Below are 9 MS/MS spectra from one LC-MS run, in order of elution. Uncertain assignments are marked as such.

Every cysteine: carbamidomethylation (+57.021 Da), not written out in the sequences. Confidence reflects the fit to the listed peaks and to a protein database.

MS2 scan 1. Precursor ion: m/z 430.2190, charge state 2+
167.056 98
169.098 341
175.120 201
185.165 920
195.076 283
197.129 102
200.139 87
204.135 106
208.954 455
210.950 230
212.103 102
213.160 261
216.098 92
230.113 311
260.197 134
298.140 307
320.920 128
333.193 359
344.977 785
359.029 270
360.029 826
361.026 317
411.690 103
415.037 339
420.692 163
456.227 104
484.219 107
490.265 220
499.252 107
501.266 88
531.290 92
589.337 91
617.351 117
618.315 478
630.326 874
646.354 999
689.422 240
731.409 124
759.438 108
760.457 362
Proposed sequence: TQPAEWK 80%; or none of these 20%
Assignments:
m/z 333.193: y2
m/z 630.326: y5
m/z 230.113: b2
m/z 212.103: b2-H2O

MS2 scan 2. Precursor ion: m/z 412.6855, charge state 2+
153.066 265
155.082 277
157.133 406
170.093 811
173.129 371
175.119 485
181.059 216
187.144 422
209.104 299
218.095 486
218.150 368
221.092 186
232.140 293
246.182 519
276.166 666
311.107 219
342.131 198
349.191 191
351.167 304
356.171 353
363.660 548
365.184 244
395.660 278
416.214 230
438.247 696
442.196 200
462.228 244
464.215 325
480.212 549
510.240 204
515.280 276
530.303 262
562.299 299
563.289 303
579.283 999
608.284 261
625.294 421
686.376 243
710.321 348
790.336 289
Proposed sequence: NMVDM(ox)AK 95%
Bonds covered: 5 of 6
Order taken from the database: A6-K7
Assignments:
m/z 218.150: y2
m/z 365.184: y3
m/z 480.212: y4
m/z 579.283: y5
m/z 710.321: y6
m/z 416.214: y4-CH4SO
m/z 515.280: y5-CH4SO
m/z 218.095: a2

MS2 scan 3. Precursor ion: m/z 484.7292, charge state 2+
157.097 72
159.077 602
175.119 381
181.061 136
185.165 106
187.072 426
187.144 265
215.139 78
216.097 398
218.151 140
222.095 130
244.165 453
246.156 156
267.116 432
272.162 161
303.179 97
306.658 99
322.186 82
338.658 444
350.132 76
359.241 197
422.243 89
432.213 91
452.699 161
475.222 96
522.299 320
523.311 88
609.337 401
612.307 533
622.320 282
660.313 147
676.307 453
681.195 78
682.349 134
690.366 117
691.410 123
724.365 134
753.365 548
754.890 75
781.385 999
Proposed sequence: SQMAEGFAK 99%
Bonds covered: 4 of 8
Order taken from the database: S1-Q2, A4-E5, G6-F7, A8-K9
Assignments:
m/z 218.151: y2
m/z 422.243: y4
m/z 622.320: y6
m/z 753.365: y7
m/z 216.097: b2
m/z 432.213: y8-H2O²⁺

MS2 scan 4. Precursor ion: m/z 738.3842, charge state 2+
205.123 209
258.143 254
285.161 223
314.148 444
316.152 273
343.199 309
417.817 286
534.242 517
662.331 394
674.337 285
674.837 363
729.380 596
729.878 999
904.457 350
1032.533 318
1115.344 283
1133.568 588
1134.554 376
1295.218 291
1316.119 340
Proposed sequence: KDVTQELKEEEK 99%
Bonds covered: 6 of 11
Order taken from the database: D2-V3, E6-L7, E9-K12
Assignments:
m/z 534.242: y4
m/z 662.331: y5
m/z 904.457: y7
m/z 1032.533: y8
m/z 1133.568: y9
m/z 674.337: y11²⁺
m/z 343.199: b3
m/z 258.143: y2-H2O
m/z 729.380: precursor-H2O²⁺
m/z 729.878: precursor-NH3²⁺
m/z 316.152: internal DVT
m/z 674.837: y11²⁺+i

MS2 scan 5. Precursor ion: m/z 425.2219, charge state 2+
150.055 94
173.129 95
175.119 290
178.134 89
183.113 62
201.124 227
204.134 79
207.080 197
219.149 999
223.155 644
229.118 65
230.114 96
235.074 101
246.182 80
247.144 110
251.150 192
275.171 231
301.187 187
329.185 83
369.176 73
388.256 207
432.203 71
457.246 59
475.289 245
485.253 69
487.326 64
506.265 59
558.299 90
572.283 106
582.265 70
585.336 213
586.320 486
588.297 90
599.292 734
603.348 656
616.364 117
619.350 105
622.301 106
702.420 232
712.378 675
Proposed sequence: GAVHFYR 90%
Bonds covered: 3 of 6
Order taken from the database: G1-V3, F5-Y6
Assignments:
m/z 175.119: y1
m/z 485.253: y3
m/z 622.301: y4
Another precursor seems to contribute: FVQSLGAK (2+, m/z 425.24): b2 247.144, y3 275.171, y4 388.256, y5 475.289, y6 603.348, y7 702.420

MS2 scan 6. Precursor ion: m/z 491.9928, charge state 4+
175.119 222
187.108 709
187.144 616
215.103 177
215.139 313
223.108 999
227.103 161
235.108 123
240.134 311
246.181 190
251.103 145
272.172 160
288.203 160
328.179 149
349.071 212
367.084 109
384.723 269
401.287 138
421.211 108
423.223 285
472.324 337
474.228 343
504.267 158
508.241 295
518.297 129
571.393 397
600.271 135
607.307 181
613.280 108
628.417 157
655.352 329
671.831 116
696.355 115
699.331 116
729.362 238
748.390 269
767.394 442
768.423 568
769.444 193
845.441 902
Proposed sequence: SYKEPEEEKPPFEEVK 90%
Bonds covered: 6 of 15
Order taken from the database: S1-Y2, K3-E4, P5-K9, P11-F12, V15-K16
Assignments:
m/z 246.181: y2
m/z 504.267: y4
m/z 748.390: y6
m/z 845.441: y7
m/z 423.223: y7²⁺
m/z 729.362: y12²⁺
m/z 251.103: b2
m/z 508.241: b4
m/z 607.307: y10-H2O²⁺
m/z 671.831: y11-H2O²⁺
m/z 223.108: a2
m/z 421.211: internal YKE
m/z 600.271: internal PPFEE
m/z 613.280: internal PEEEK
m/z 699.331: internal PPFEEV

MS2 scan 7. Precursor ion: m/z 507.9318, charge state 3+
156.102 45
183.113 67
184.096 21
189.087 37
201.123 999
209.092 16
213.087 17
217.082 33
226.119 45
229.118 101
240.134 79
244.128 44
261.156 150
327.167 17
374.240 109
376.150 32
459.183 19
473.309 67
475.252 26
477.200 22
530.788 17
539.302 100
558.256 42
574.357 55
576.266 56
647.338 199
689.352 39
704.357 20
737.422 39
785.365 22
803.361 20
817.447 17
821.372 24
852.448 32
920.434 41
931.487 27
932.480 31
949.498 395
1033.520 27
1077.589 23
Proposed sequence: DLSEKPDYTVINK 99%
Bonds covered: 9 of 12
Order taken from the database: D1-L2, S3-E4, N12-K13
Assignments:
m/z 261.156: y2
m/z 374.240: y3
m/z 473.309: y4
m/z 574.357: y5
m/z 737.422: y6
m/z 852.448: y7
m/z 949.498: y8
m/z 475.252: y8²⁺
m/z 1077.589: y9
m/z 539.302: y9²⁺
m/z 647.338: y11²⁺
m/z 229.118: b2
m/z 785.365: b7
m/z 244.128: y2-NH3
m/z 931.487: y8-H2O
m/z 932.480: y8-NH3
m/z 530.788: y9-NH3²⁺
m/z 201.123: a2
m/z 189.087: internal SE-CO
m/z 213.087: internal PD
m/z 217.082: internal SE
m/z 376.150: internal PDY
m/z 477.200: internal PDYT
m/z 576.266: internal PDYTV
m/z 689.352: internal PDYTVI

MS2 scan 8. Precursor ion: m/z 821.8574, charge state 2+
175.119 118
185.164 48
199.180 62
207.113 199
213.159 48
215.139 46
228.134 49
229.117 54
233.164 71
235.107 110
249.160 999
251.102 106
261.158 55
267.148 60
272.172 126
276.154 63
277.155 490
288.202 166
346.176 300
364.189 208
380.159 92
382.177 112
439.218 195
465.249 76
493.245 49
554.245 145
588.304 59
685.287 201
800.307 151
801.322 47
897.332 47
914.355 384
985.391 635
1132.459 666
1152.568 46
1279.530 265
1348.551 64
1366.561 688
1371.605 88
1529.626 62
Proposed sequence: LYSFFANDMDYEK 99%
Bonds covered: 11 of 12
Order taken from the database: E12-K13
Assignments:
m/z 276.154: y2
m/z 439.218: y3
m/z 554.245: y4
m/z 685.287: y5
m/z 800.307: y6
m/z 914.355: y7
m/z 985.391: y8
m/z 1132.459: y9
m/z 1279.530: y10
m/z 1366.561: y11
m/z 1529.626: y12
m/z 277.155: b2
m/z 364.189: b3
m/z 897.332: y7-NH3
m/z 1348.551: y11-H2O
m/z 346.176: b3-H2O
m/z 493.245: b4-H2O
m/z 249.160: a2
m/z 207.113: internal SF-CO
m/z 235.107: internal SF
m/z 251.102: internal YS
m/z 382.177: internal SFF

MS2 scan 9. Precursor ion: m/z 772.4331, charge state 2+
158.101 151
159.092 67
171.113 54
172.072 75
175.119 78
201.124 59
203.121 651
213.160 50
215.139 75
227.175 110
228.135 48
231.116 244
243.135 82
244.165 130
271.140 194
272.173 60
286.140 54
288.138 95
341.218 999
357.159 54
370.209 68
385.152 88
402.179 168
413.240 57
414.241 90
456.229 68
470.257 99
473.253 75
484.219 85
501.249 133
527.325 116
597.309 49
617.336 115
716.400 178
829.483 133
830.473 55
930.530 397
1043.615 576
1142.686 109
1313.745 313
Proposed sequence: MVGNVLTIVFEPPK 99%
Bonds covered: 11 of 13
Order taken from the database: M1-V2, P13-K14
Assignments:
m/z 244.165: y2
m/z 341.218: y3
m/z 470.257: y4
m/z 617.336: y5
m/z 716.400: y6
m/z 829.483: y7
m/z 930.530: y8
m/z 1043.615: y9
m/z 1142.686: y10
m/z 1313.745: y12
m/z 231.116: b2
m/z 288.138: b3
m/z 402.179: b4
m/z 501.249: b5
m/z 385.152: b4-NH3
m/z 484.219: b5-NH3
m/z 597.309: b6-NH3
m/z 203.121: a2
m/z 473.253: a5
m/z 172.072: internal GN
m/z 213.160: internal VL
m/z 215.139: internal LT
m/z 271.140: internal VGN
m/z 370.209: internal VGNV

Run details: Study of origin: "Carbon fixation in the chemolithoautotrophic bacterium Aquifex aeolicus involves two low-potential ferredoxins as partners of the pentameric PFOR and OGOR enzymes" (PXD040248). In terms of species, the sample is from Aquifex aeolicus. Sample conditions: strain: VF5; material: cells; medium: SME mineral medium with thiosulfate under H2/CO2; time: late exponential phase; extract: total protein extract (5% SDS), S-Trap digestion. Proteins were digested with trypsin. The fragmentation method was HCD, and the measurements were made on Q Exactive.